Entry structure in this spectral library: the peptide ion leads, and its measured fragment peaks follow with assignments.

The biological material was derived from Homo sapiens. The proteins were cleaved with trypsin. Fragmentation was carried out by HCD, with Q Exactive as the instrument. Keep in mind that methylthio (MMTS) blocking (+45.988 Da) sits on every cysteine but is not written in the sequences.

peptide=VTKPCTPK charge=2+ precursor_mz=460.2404
70.066 (Intensität 23) imm P
72.082 (Intensität 51) imm V
72.086 (Intensität 2)
74.061 (Intensität 11) imm T
84.045 (Intensität 9)
84.081 (Intensität 43) imm K-NH3
86.097 (Intensität 16)
87.056 (Intensität 15)
88.040 (Intensität 10)
91.058 (Intensität 2)
101.108 (Intensität 2) imm K
102.055 (Intensität 6)
110.072 (Intensität 18)
112.087 (Intensität 2)
115.087 (Intensität 1)
116.070 (Intensität 1)
120.081 (Intensität 4)
123.042 (Intensität 4)
128.107 (Intensität 11)
129.066 (Intensität 4)
129.102 (Intensität 98) y1-H2O
130.050 (Intensität 1)
130.087 (Intensität 12) y1-NH3
136.075 (Intensität 5)
143.081 (Intensität 6)
147.113 (Intensität 26) y1
149.023 (Intensität 1)
155.081 (Intensität 1)
157.109 (Intensität 2)
158.092 (Intensität 2)
158.964 (Intensität 10)
161.091 (Intensität 1)
167.055 (Intensität 9)
171.076 (Intensität 9)
173.129 (Intensität 18) a2
175.119 (Intensität 21)
181.083 (Intensität 31)
183.063 (Intensität 10)
183.113 (Intensität 2) b2-H2O
185.129 (Intensität 2)
186.122 (Intensität 1)
187.072 (Intensität 2)
188.103 (Intensität 12)
195.088 (Intensität 2)
198.087 (Intensität 1)
201.124 (Intensität 10) b2
203.103 (Intensität 1)
212.139 (Intensität 7)
213.086 (Intensität 4)
216.098 (Intensität 8)
219.062 (Intensität 2)
225.043 (Intensität 7)
226.154 (Intensität 7) y2-H2O
230.150 (Intensität 20)
239.094 (Intensität 11) y4-NH3++
239.114 (Intensität 3)
240.094 (Intensität 4)
241.082 (Intensität 2)
244.166 (Intensität 26) y2
247.057 (Intensität 2)
267.061 (Intensität 2)
270.949 (Intensität 1)
290.955 (Intensität 1)
296.134 (Intensität 1) y5++
299.062 (Intensität 8)
301.141 (Intensität 100)
317.219 (Intensität 9)
339.134 (Intensität 1)
345.213 (Intensität 5) y3
348.104 (Intensität 7) PCT internal
351.668 (Intensität 4) y6-NH3++
360.183 (Intensität 9) y6++
366.931 (Intensität 6)
370.126 (Intensität 1)
384.943 (Intensität 4)
399.186 (Intensität 2)
402.199 (Intensität 2)
404.681 (Intensität 1)
410.706 (Intensität 5) y7++
421.183 (Intensität 1)
428.247 (Intensität 2)
428.704 (Intensität 8)
446.259 (Intensität 5)
450.749 (Intensität 7)
451.218 (Intensität 6)
451.710 (Intensität 2)
476.195 (Intensität 2) y4-H2O
493.275 (Intensität 2)
494.211 (Intensität 1) y4
573.253 (Intensität 5) y5-H2O
575.304 (Intensität 10)
591.262 (Intensität 43) y5
593.260 (Intensität 2)
686.328 (Intensität 2)
704.340 (Intensität 9)
719.358 (Intensität 11) y6
743.401 (Intensität 2)
761.420 (Intensität 1)
815.373 (Intensität 2)
820.402 (Intensität 6) y7
Certainty: firm

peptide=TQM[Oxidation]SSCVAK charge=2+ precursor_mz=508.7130
72.081 (Intensität 9) imm V
74.061 (Intensität 26) a1
84.045 (Intensität 9) imm Q-NH3
84.081 (Intensität 18) imm K-NH3
86.097 (Intensität 14)
101.071 (Intensität 7) imm Q
102.055 (Intensität 4)
110.072 (Intensität 100)
112.087 (Intensität 2)
113.071 (Intensität 2)
119.082 (Intensität 31)
120.081 (Intensität 3)
124.040 (Intensität 12)
129.102 (Intensität 27) y1-H2O
130.086 (Intensität 7) y1-NH3
136.075 (Intensität 3)
138.066 (Intensität 3)
147.113 (Intensität 18) y1
149.024 (Intensität 2)
152.082 (Intensität 2)
158.093 (Intensität 3)
159.113 (Intensität 2)
167.081 (Intensität 3)
171.076 (Intensität 2)
173.129 (Intensität 2)
175.119 (Intensität 15)
178.050 (Intensität 2)
180.078 (Intensität 2)
187.108 (Intensität 2)
187.144 (Intensität 3)
188.037 (Intensität 3)
195.076 (Intensität 13)
197.103 (Intensität 3)
205.064 (Intensität 6)
212.103 (Intensität 6) b2-H2O
218.150 (Intensität 11) y2
225.098 (Intensität 26) y4-NH3++
230.114 (Intensität 21) b2
235.073 (Intensität 3)
259.073 (Intensität 2)
276.146 (Intensität 4)
288.145 (Intensität 2)
313.149 (Intensität 2) b3-CH4SO
317.218 (Intensität 3) y3
324.165 (Intensität 2)
358.206 (Intensität 2)
390.211 (Intensität 2)
420.996 (Intensität 2)
421.996 (Intensität 3)
437.672 (Intensität 2)
449.183 (Intensität 7) y4-NH3
450.193 (Intensität 3)
452.259 (Intensität 3)
466.214 (Intensität 2) y4
467.268 (Intensität 15)
470.267 (Intensität 3)
470.598 (Intensität 2)
476.268 (Intensität 9)
482.191 (Intensität 3)
499.268 (Intensität 12)
500.256 (Intensität 3)
537.278 (Intensität 3)
553.242 (Intensität 3) y5
557.336 (Intensität 2)
589.308 (Intensität 3)
628.379 (Intensität 11)
638.320 (Intensität 2)
640.282 (Intensität 14) y6
690.351 (Intensität 7)
692.376 (Intensität 3)
723.317 (Intensität 19) y7-CH4SO
725.365 (Intensität 4)
727.446 (Intensität 14)
787.321 (Intensität 16) y7
791.447 (Intensität 6)
803.433 (Intensität 2)
812.383 (Intensität 12)
813.397 (Intensität 3)
814.477 (Intensität 25)
824.458 (Intensität 6)
878.468 (Intensität 12)
Certainty: firm

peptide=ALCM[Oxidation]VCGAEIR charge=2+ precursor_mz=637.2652
95.016 (Intensität 2)
101.071 (Intensität 7)
102.055 (Intensität 2) imm E
110.071 (Intensität 2)
115.087 (Intensität 2)
120.081 (Intensität 13)
121.032 (Intensität 3)
122.010 (Intensität 9)
129.102 (Intensität 6)
136.076 (Intensität 5)
137.047 (Intensität 3)
145.068 (Intensität 6)
147.047 (Intensität 23)
147.113 (Intensität 3)
157.134 (Intensität 63) a2
160.043 (Intensität 2)
165.058 (Intensität 4)
168.011 (Intensität 17)
171.113 (Intensität 11)
173.128 (Intensität 3)
175.119 (Intensität 16) y1
183.149 (Intensität 7)
185.129 (Intensität 43) b2
189.094 (Intensität 3)
191.073 (Intensität 11)
199.108 (Intensität 17)
200.037 (Intensität 3)
200.101 (Intensität 4)
201.087 (Intensität 5) AE internal
205.046 (Intensität 3)
211.144 (Intensität 6)
216.015 (Intensität 15)
217.064 (Intensität 2)
218.113 (Intensität 2)
219.116 (Intensität 8) M[Oxidation]V-CO internal
226.120 (Intensität 5)
227.102 (Intensität 2)
233.041 (Intensität 6)
235.100 (Intensität 4)
247.110 (Intensität 4) M[Oxidation]V internal
254.149 (Intensität 2)
263.103 (Intensität 10)
271.176 (Intensität 3) y2-NH3
280.013 (Intensität 8)
288.203 (Intensität 29) y2
289.104 (Intensität 4)
294.181 (Intensität 6)
297.039 (Intensität 36) CM[Oxidation] internal
312.191 (Intensität 11)
314.066 (Intensität 3)
334.125 (Intensität 22) b3
334.173 (Intensität 5)
339.164 (Intensität 5)
357.213 (Intensität 7)
389.168 (Intensität 3)
396.108 (Intensität 12) CM[Oxidation]V internal
401.187 (Intensität 4)
407.106 (Intensität 2) CGAE internal
410.122 (Intensität 4) LCM[Oxidation] internal
417.246 (Intensität 7) y3
432.708 (Intensität 3)
438.118 (Intensität 4)
438.706 (Intensität 2) y8-CH4SO++
440.250 (Intensität 3)
447.346 (Intensität 2)
455.275 (Intensität 4)
464.259 (Intensität 3)
467.146 (Intensität 3)
470.705 (Intensität 3) y8++
481.161 (Intensität 11) b4
481.234 (Intensität 28)
488.290 (Intensität 4)
489.203 (Intensität 3)
513.206 (Intensität 7) y9-CH4SO++
516.228 (Intensität 4) b5-CH4SO
540.864 (Intensität 2)
545.209 (Intensität 3) y9++
545.304 (Intensität 30) y5
552.234 (Intensität 5) a5
553.336 (Intensität 5)
580.229 (Intensität 2) b5
605.267 (Intensität 7) precursor-CH4SO++
623.304 (Intensität 3)
694.300 (Intensität 100) y6
713.407 (Intensität 3)
793.369 (Intensität 65) y7
864.408 (Intensität 12)
872.417 (Intensität 2)
876.406 (Intensität 13) y8-CH4SO
909.534 (Intensität 3)
912.440 (Intensität 2)
939.483 (Intensität 3)
940.402 (Intensität 12) y8
944.431 (Intensität 2)
956.473 (Intensität 6)
961.459 (Intensität 31)
1025.404 (Intensität 24) y9-CH4SO
1055.535 (Intensität 3)
1074.558 (Intensität 4)
1089.402 (Intensität 16) y9
Certainty: firm